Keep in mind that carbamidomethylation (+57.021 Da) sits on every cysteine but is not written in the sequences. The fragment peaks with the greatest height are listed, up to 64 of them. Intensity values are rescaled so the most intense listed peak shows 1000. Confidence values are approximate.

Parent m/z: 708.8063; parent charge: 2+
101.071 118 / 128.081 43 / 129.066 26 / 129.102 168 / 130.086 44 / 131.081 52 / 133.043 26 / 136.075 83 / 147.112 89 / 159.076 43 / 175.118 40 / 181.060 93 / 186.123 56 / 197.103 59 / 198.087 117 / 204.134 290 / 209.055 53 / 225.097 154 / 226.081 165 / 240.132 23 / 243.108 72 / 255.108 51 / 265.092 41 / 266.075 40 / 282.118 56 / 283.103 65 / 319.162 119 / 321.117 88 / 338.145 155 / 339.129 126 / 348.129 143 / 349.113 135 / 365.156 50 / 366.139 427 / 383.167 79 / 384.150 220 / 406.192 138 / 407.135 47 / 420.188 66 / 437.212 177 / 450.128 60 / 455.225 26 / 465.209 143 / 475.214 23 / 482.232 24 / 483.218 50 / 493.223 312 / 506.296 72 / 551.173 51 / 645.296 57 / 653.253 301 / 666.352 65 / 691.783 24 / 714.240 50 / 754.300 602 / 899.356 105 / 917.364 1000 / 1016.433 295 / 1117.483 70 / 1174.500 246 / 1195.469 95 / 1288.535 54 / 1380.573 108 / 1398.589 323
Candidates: {"QNGTVYTCSSDGK": 0.99}
PTMs: only the fixed ones
Elemental formula: C56H89N17O24S
Monoisotopic mass: 1415.5987 Da
Precursor mass error: -0.5 ppm
Share of listed intensity explained: 65%
From protein: General transcription factor 3C polypeptide 4 (GTF3C4, Q9UKN8)
Residues: 434-446
Precursor neutral mass: 1415.598 Da
Residues the ladder does not order: none
Annotated peaks:
101.071 118 <a1> / 128.081 43 <none> / 129.066 26 <none> / 129.102 168 <y1-H2O> / 130.086 44 <y1-NH3> / 131.081 52 <int GT-CO> / 133.043 26 <imm(C(cam))> / 136.075 83 <imm(Y)> / 147.112 89 <y1> / 159.076 43 <int GT> / 175.118 40 <none> / 181.060 93 <none> / 186.123 56 <y2-H2O> / 197.103 59 <none> / 198.087 117 <none> / 204.134 290 <y2> / 209.055 53 <none> / 225.097 154 <b2-H2O> / 226.081 165 <b2-NH3> / 240.132 23 <none> / 243.108 72 <b2> / 255.108 51 <none> / 265.092 41 <none> / 266.075 40 <none> / 282.118 56 <b3-H2O> / 283.103 65 <b3-NH3> / 319.162 119 <y3> / 321.117 88 <none> / 338.145 155 <none> / 339.129 126 <none> / 348.129 143 <none> / 349.113 135 <none> / 365.156 50 <none> / 366.139 427 <none> / 383.167 79 <b4-H2O> / 384.150 220 <b4-NH3> / 406.192 138 <y4> / 407.135 47 <none> / 420.188 66 <none> / 437.212 177 <none> / 450.128 60 <int CSSD> / 455.225 26 <none> / 465.209 143 <none> / 475.214 23 <y5-H2O> / 482.232 24 <b5-H2O> / 483.218 50 <b5-NH3> / 493.223 312 <y5> / 506.296 72 <none> / 551.173 51 <none> / 645.296 57 <b6-H2O> / 653.253 301 <y6> / 666.352 65 <none> / 691.783 24 <none> / 714.240 50 <none> / 754.300 602 <y7> / 899.356 105 <y8-H2O> / 917.364 1000 <y8> / 1016.433 295 <y9> / 1117.483 70 <y10> / 1174.500 246 <y11> / 1195.469 95 <b11-H2O> / 1288.535 54 <y12> / 1380.573 108 <none> / 1398.589 323 <none>

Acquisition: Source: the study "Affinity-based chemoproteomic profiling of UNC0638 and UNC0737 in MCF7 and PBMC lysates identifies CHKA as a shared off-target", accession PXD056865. Origin (species): Homo sapiens. Experimental condition: strain: peripheral blood mononuclear cells; material: whole cell lysate; extract: affinity pull-down on immobilised UNC0965 (biotinylated UNC0638). Enzymatic digestion was performed using trypsin. What were the spectra measured on? Q Exactive. These are deconvoluted peaks, so an ion of higher charge, the precursor included, can appear at its 1+ m/z.